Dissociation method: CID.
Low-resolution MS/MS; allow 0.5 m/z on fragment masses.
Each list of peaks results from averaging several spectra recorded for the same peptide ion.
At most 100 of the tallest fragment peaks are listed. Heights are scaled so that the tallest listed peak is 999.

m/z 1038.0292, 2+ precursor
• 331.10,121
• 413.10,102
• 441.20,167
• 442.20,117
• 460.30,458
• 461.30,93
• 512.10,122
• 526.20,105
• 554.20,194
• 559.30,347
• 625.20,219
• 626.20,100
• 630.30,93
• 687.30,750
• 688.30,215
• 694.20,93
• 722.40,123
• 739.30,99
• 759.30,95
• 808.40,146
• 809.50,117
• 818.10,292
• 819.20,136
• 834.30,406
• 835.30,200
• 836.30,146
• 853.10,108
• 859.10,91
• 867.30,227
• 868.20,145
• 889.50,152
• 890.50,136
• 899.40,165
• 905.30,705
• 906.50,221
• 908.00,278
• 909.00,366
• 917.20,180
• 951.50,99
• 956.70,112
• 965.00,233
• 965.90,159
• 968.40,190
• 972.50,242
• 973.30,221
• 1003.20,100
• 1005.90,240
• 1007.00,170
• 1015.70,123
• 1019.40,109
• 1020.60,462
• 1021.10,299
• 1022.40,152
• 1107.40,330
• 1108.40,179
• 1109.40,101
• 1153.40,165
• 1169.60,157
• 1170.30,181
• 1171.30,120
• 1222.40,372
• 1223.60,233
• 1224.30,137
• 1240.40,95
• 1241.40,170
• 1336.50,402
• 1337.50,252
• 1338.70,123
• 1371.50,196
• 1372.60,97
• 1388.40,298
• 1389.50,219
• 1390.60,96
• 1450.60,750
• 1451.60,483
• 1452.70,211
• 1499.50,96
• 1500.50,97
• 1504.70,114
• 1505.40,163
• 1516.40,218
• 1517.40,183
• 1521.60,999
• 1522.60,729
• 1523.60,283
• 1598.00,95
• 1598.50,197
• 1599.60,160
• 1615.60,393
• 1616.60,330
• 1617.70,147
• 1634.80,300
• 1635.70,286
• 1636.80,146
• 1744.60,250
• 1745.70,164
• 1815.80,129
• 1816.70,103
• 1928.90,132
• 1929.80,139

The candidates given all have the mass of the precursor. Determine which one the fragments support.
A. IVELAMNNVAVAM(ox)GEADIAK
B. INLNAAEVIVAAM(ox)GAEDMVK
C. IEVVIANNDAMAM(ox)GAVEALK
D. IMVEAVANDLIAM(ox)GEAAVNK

Candidate C: IEVVIANNDAMAM(ox)GAVEALK. A count of matched b and y ions gives 7 for A, 5 for B, 30 for C and 7 for D.

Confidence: 98%
Annotation: y3 331.10 | y4 460.30 | y5 559.30 | y6 630.30 | y7 687.30 | y8 834.30 | y9 905.30 | y11 1107.40 | y12 1222.40 | y13 1336.50 | y14 1450.60 | y15 1521.60 | y16 1634.80 | y17++ 867.30 | b4 441.20 | b5 554.20 | b6 625.20 | b7 739.30 | b9 968.40 | b11 1170.30 | b12 1241.40 | b13 1388.40 | b15 1516.40 | b16 1615.60 | b17 1744.60 | b18 1815.80 | b19 1928.90 | y10-NH3 1019.40 | b7-NH3 722.40 | b9-NH3 951.50 | b10-NH3 1022.40 | b11-NH3 1153.40 | b13-NH3 1371.50 | b15-NH3 1499.50 | a4 413.10 | a5 526.20 | y4 isotope 461.30 | b6 isotope 626.20 | y7 isotope 688.30 | y11 isotope 1108.40 | b11 isotope 1171.30 | y12 isotope 1223.60 | y13 isotope 1337.50 | b13-NH3 isotope 1372.60 | b13 isotope 1389.50 | y14 isotope 1451.60 | b15-NH3 isotope 1500.50 | b15 isotope 1517.40 | y15 isotope 1522.60 | b16 isotope 1616.60 | y16 isotope 1635.70 | b17 isotope 1745.70 | b18 isotope 1816.70 | b19 isotope 1929.80